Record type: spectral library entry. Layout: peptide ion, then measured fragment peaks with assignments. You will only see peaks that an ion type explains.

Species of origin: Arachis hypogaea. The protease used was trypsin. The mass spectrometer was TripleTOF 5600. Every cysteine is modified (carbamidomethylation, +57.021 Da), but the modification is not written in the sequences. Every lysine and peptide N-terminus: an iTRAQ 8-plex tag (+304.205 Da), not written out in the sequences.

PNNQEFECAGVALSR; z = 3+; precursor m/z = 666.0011
133.042 27 C(cam) immonium
175.116 55 y1
245.120 26 y2-NH3
262.150 47 y2
289.095 31 internal CAG
516.306 25 b2
545.342 29 y5
602.357 98 y6
630.344 24 b3
673.399 100 y7
758.418 29 b4
833.440 32 y8
870.412 29 b5-NH3
887.441 78 b5
944.478 35 y9-H2O
962.460 43 y9
1109.542 37 y10
1163.570 31 b7
Certainty: confident, 99%

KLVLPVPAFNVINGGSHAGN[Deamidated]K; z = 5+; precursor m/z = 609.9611
110.070 48 H immonium
316.167 32 internal PAF
369.264 22 b1(2+)
430.209 45 internal PAFN
451.322 75 y1
531.886 62 b4(2+)
623.369 50 y3
694.420 30 y4
713.998 32 b8(2+)
831.465 22 y5
850.605 43 b2
949.654 86 b3
1032.557 45 y8
1062.735 32 b4
1159.790 28 b5
1258.873 100 b6
1426.939 36 b8
1688.092 31 b10
Certainty: confident, 98%